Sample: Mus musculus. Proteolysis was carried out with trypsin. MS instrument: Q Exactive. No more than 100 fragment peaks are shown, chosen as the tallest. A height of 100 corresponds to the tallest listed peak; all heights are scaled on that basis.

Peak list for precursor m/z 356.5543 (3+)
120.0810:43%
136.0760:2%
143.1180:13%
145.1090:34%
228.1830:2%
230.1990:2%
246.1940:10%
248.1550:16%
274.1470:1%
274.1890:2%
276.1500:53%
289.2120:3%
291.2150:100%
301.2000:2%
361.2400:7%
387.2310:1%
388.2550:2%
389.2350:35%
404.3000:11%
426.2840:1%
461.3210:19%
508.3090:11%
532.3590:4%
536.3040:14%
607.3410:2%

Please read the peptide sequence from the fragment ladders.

Precursor: m/z 356.5543; charge: 3+; neutral mass: 1066.641 Da.

The y-ion series, read from the C-terminus, with a start of 19.018 (water plus a proton):
y1 291.2150: +272.1972 = K(+144.10)
y2 404.3000: +113.0850 = L/I
y3 461.3210: +57.0210 = G
y4 532.3590: +71.0380 = A
From the last y ion to the intact peptide (MH+): 535.29 = a gap, not read here

b series (read from the N-terminus; start 1.007, a proton):
b1 276.1500: +275.1427 = M with the terminal +144.10
b2 389.2350: +113.0850 = L/I
b3 536.3040: +147.0690 = F
b4 607.3410: +71.0370 = A
MH+ minus water minus the last b ion: 442.30 = a gap, not read here

The match is [iTRAQ4plex]-MIFAGIK[iTRAQ4plex] (calculated mass 1066.645 Da). These steps cannot tell L from I.

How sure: 99%
What each peak is:
291.2150,y1
404.3000,y2
461.3210,y3
532.3590,y4
276.1500,b1
389.2350,b2
536.3040,b3
607.3410,b4
274.1890,y1-NH3
248.1550,a1
361.2400,a2
508.3090,a3
120.0810,immonium F
145.1090,whole tag